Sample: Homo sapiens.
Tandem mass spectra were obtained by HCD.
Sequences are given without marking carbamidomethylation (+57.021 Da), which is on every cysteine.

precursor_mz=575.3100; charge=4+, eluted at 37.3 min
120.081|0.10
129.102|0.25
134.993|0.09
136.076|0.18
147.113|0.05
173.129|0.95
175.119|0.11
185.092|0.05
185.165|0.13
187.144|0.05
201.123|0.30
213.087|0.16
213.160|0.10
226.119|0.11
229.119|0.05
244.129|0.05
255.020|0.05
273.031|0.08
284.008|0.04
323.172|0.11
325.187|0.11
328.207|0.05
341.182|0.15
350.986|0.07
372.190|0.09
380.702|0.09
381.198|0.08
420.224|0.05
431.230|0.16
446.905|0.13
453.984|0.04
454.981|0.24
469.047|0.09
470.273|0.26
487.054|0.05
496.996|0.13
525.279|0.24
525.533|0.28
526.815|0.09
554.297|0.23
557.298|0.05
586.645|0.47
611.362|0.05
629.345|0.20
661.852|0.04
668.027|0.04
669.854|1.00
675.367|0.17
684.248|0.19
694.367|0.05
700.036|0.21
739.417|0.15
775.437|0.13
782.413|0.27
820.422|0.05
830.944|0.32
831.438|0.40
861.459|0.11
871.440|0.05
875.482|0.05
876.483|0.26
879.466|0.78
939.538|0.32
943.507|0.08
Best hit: SLPDKPPPQPQQWNVRSPAR (0.90)
Mods: none
Molecular formula: C102H160N32O29
Theoretical neutral mass: 2297.2029 Da
Error: +3.5 ppm
Bond coverage: 8 of 19
Observed mass: 2297.211 Da
Stretches of unproven order: S1-L2, P3-D4, P8-Q9, P10-Q11, Q12-A19
Matched peaks: 173.129 = a2; 175.119 = y1; 185.092 = internal SP; 201.123 = b2; 213.087 = internal PD; 226.119 = internal PQ; 244.129 = internal DK; 323.172 = internal PPQ; 341.182 = internal PDK; 420.224 = internal PPPQ; 446.905 = y11+++; 525.279 = y18++++; 525.533 = y18++++ isotope; 554.297 = y14+++; 557.298 = y9++; 586.645 = y15+++; 629.345 = y16+++; 669.854 = y11++; 700.036 = y18+++; 782.413 = y13++; 830.944 = y14++; 831.438 = y14++ isotope; 879.466 = y15++; 943.507 = y16++